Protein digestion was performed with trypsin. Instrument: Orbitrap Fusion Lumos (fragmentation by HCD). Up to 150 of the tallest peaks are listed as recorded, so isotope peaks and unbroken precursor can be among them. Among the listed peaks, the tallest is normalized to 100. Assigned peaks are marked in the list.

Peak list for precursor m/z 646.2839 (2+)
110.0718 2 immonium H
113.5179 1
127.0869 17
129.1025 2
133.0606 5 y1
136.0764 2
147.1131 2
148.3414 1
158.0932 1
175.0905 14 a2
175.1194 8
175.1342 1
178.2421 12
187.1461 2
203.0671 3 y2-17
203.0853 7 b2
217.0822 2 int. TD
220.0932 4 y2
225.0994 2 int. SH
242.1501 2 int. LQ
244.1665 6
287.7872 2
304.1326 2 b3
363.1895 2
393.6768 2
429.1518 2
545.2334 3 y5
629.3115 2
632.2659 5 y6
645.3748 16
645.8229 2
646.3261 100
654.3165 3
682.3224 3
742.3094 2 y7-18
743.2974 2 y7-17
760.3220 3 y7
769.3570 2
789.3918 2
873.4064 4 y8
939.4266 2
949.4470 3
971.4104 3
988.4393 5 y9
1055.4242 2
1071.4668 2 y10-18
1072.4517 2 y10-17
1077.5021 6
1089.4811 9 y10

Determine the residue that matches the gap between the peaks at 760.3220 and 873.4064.
Difference 113.0844, in line with leucine or isoleucine (L/I) (residue mass 113.0841).

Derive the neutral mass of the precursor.
It comes to 1290.553 Da, via (m/z − 1.00728) × 2.

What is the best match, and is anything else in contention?
AMTDLQSHSTSN - 0.99

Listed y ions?
y1, y2, y5, y6, y7, y8, y9 and y10.

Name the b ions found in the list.
b2 and b3.

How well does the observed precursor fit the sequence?
Against the calculated m/z of 646.2828, the error is +1.7 ppm.

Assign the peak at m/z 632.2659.
The signal at m/z 632.2659 is annotated y6: the last 6 residues (SHSTSN), charge 1+.